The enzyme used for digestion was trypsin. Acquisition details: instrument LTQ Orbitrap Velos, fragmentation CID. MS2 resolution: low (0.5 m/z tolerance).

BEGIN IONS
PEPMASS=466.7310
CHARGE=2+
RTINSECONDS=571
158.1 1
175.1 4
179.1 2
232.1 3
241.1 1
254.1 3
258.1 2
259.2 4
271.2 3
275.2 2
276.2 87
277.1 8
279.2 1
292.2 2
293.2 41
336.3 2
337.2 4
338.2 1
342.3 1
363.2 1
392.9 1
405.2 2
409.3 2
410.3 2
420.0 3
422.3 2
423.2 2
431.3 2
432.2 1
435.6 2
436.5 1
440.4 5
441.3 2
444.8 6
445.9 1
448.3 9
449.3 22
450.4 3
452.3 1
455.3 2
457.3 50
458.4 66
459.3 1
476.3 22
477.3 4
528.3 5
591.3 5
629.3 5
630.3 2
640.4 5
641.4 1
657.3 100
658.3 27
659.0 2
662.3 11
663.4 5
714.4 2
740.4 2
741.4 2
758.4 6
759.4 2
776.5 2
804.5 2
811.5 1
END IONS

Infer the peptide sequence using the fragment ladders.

The neutral mass calculated from the precursor m/z 466.7310 and charge 2+ is 931.447 Da.

For the y series, read from the C-terminus and start from water plus a proton (19.018):
y1 175.1: +156.1 = R
y2 276.2: +101.1 = T
y3 405.2: +129.0 = E
y4 476.3: +71.1 = A
y5 591.3: +115.0 = D
y6 662.3: +71.0 = A
End of the y ladder to MH+: 270.2 = a gap that fits N + R (order open)

From the N-terminus, the b series, with one proton (1.007) as its origin:
b2 271.2: +270.2 = a gap that fits N + R (order open)
b ion 457.3: +186.1 = a gap that fits W, or A + D, or E + G, or S + V (order open)
b ion 528.3: +71.0 = A
b ion 657.3: +129.0 = E
b ion 758.4: +101.1 = T
Last b ion to whole peptide (MH+, less water): 156.0 = R

So far the sequence reads [gap 270.2]ADAETR, with masses in place of the unread parts.

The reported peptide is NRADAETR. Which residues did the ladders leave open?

270.2: NR, 270.144 by calculation
The peptide's calculated mass is 931.447 Da.

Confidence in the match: 0.99
Assigned peaks: 175.1 = y1, 254.1 = b2-NH3, 259.2 = y2-NH3, 271.2 = b2, 276.2 = y2, 405.2 = y3, 457.3 = b4, 476.3 = y4, 477.3 = y4+i, 528.3 = b5, 591.3 = y5, 629.3 = a6, 640.4 = b6-NH3, 641.4 = b6-NH3+i, 657.3 = b6, 658.3 = b6+i, 662.3 = y6, 663.4 = y6+i, 758.4 = b7, 759.4 = b7+i